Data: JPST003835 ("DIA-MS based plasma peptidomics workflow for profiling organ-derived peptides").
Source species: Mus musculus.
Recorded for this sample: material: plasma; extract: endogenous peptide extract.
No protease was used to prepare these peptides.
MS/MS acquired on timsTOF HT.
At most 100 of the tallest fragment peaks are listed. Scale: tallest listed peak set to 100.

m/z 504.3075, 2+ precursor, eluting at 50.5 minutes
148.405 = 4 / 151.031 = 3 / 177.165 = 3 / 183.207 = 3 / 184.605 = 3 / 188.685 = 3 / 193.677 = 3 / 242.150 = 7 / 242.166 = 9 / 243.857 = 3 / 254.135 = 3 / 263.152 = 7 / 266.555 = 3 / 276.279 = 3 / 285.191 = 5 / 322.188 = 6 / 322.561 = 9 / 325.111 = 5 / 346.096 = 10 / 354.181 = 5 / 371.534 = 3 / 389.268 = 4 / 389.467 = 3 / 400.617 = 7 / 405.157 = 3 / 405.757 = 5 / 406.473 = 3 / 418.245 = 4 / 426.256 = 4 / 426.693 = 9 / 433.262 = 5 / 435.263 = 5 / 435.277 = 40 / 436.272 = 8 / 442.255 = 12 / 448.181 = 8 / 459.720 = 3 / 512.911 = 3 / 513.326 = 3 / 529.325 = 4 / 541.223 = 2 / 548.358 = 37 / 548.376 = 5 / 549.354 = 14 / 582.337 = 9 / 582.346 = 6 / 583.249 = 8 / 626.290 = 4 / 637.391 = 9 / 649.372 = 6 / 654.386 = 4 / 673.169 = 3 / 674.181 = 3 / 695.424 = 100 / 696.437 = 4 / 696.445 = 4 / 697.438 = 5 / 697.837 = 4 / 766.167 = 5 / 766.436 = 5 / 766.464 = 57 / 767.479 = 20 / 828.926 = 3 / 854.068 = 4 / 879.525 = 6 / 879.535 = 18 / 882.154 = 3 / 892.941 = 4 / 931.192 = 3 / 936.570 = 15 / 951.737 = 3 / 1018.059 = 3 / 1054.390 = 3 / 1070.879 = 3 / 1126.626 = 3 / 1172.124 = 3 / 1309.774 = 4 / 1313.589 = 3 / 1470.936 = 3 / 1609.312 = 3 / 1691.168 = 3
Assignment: AGLAFLFRI (0.99)
PTMs: none
Calculated mass: 1006.5964 Da
Bond coverage: 5 of 8
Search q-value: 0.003
Observed mass: 1006.600 Da
Stretches of unproven order: G2-L3, F7-I9
Labelled peaks: b(3)+ = 242.150, y(3)-NH3+ = 418.245, y(3)+ = 435.277, y(4)+ = 548.358, y(5)+ = 695.424, y(6)+ = 766.464, y(8)+ = 936.570